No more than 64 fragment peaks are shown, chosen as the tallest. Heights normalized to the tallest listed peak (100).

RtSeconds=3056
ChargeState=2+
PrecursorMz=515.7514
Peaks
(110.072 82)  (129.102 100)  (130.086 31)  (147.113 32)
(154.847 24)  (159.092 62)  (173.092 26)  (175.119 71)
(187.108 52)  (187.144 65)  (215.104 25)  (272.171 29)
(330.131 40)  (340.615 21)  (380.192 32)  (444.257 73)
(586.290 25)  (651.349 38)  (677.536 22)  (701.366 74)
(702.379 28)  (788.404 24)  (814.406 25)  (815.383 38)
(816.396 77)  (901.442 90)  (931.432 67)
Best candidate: VDDWAATPR - firm
Modifications: none
Calculated mass: 1029.4880 Da
Matched intensity: 47%
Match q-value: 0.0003
Source protein: FYVE, RhoGEF and PH domain-containing protein 2 (Fgd2, Q8BY35)
Location: 173-181
Ion assignments:
175.119	y1
272.171	y2
444.257	y4
701.366	y6
816.396	y7
931.432	y8
215.104	b2
330.131	b3
187.108	a2
173.092	int AT
159.092	imm. W

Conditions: Biological source: Mus musculus. Proteins were proteolysed with trypsin. Run on Orbitrap Exploris 480, fragmented with HCD.